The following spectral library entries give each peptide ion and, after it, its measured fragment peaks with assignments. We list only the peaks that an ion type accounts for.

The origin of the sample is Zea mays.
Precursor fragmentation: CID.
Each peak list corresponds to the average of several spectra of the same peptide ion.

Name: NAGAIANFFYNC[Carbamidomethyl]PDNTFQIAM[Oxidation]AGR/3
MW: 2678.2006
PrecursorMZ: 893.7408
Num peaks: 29
303.172 173 y3
314.139 344 b4
427.222 421 b5
450.204 291 y4
481.233 245 b6-NH3
498.258 282 b6
521.241 989 y5
612.301 271 b7
634.325 772 y6
660.299 222 y12-NH3^2+
668.810 674 y12^2+
703.295 177 PDNTFQ internal
742.341 306 b8-NH3
748.827 339 y13^2+
759.369 518 b8
762.382 999 y7
805.844 230 y14^2+
887.722 169 precursor-H2O^3+
889.408 291 b9-NH3
906.434 430 b9
909.448 733 y8
960.912 196 y16^2+
1010.497 332 y9
1034.439 142 y17^2+
1052.475 130 b10-NH3
1069.496 228 b10
1183.532 274 b11
1336.618 287 y12
1343.570 163 b12
How sure: near certain

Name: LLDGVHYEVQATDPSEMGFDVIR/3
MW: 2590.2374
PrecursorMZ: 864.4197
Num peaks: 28
387.266 56 y3
416.168 61 QATD internal
502.292 144 y4
575.773 999 y10^2+
577.790 292 b10^2+
613.304 268 b11^2+
633.287 219 y11^2+
649.360 173 y5
654.824 101 b12-H2O^2+
655.325 121 b12-NH3^2+
663.827 135 b12^2+
683.808 92 y12^2+
706.380 719 y6
712.336 257 b13-H2O^2+
719.326 59 y13^2+
721.341 361 b13^2+
769.878 83 b14^2+
798.404 41 b7
837.418 445 y7
858.410 160 precursor-H2O^3+
858.737 302 precursor-NH3^3+
868.894 118 b16-H2O^2+
966.462 180 y8
1026.510 167 b9
1053.487 186 y9
1150.541 626 y10
1154.576 161 b10
1265.569 83 y11
How sure: near certain

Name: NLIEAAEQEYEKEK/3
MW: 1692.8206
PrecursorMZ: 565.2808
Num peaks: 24
200.135 199 a2
215.134 180 IE-CO internal
243.129 111 IE internal
314.166 257 IEA internal
341.213 141 b3
404.243 125 y3
468.708 125 y7-NH3^2+
532.737 164 y8-H2O^2+
533.284 179 y4
577.265 353 y9^2+
612.781 778 y10^2+
668.300 342 y11-H2O^2+
668.799 443 y11-H2O^2+ iso1
677.303 690 y11^2+
696.347 450 y5
733.844 999 y12^2+
825.390 480 y6
936.413 174 y7-NH3
953.443 354 y7
1064.473 128 y8-H2O
1082.481 278 y8
1083.499 155 y8 iso1
1224.553 129 y10
1225.547 153 y10 iso1
How sure: near certain